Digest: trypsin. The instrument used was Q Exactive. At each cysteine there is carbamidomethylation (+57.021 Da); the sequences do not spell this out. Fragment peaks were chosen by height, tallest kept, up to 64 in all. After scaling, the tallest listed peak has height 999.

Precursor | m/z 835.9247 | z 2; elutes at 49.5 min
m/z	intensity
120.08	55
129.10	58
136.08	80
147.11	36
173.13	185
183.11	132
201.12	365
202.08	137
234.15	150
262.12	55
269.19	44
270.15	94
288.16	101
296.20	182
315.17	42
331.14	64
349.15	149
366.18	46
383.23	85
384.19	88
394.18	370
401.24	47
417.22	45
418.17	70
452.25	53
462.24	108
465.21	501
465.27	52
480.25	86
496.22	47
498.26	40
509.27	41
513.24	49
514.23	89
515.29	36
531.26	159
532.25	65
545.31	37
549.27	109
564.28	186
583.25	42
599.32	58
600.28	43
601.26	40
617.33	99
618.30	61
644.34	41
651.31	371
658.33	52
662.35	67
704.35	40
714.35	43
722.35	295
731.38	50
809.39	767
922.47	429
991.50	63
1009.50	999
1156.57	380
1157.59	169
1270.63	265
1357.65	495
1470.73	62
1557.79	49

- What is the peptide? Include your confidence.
  - ISISNFSLSASVACSK - 99%

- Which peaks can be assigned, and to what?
  120.08	imm. F
129.10	y(1)-18
147.11	y(1)
173.13	a(2)
183.11	b(2)-18
201.12	b(2)
202.08	int(SN)
234.15	y(2)
262.12	int(NF)
270.15	int(SIS-18)
288.16	int(SIS)
296.20	b(3)-18
315.17	int(ISN)
331.14	int(VAC)
349.15	int(SNF)
383.23	b(4)-18
394.18	y(3)
401.24	b(4)
462.24	int(ISNF)
465.21	y(4)
498.26	b(5)-17
564.28	y(5)
644.34	b(6)-18
651.31	y(6)
662.35	b(6)
722.35	y(7)
731.38	b(7)-18
809.39	y(8)
922.47	y(9)
1009.50	y(10)
1156.57	y(11)
1357.65	y(13)
1470.73	y(14)